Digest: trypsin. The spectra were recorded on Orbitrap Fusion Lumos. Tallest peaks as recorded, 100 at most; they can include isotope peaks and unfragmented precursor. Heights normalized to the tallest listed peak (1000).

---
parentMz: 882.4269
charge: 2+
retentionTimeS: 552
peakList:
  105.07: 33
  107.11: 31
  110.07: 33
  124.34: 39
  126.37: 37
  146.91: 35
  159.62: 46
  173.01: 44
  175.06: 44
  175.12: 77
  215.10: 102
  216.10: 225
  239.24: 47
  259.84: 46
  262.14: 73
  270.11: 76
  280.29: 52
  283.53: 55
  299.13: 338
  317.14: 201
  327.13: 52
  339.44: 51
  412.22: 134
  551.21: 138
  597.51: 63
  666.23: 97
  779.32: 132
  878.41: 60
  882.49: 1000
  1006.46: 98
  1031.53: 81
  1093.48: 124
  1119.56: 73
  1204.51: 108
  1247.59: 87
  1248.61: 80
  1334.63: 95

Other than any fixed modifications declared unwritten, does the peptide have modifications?
Yes. Modification list: carbamidomethylation on C13.

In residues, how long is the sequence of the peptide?
A total of 16 residues.

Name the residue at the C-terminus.
Residue: lysine (K).

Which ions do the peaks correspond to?
262.14  y2
551.21  y4
666.23  y5
779.32  y6
1006.46  y9
1093.48  y10
1334.63  y12
216.10  b2
317.14  b3
1204.51  y11-17
299.13  b3-18
412.22  b4-18

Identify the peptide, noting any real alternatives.
SQTIIQSGAVIDC[Carbamidomethyl]EDK, probability 99%

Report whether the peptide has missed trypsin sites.
No missed cleavages.

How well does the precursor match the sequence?
Theoretical m/z 882.4276; mass error -0.8 ppm.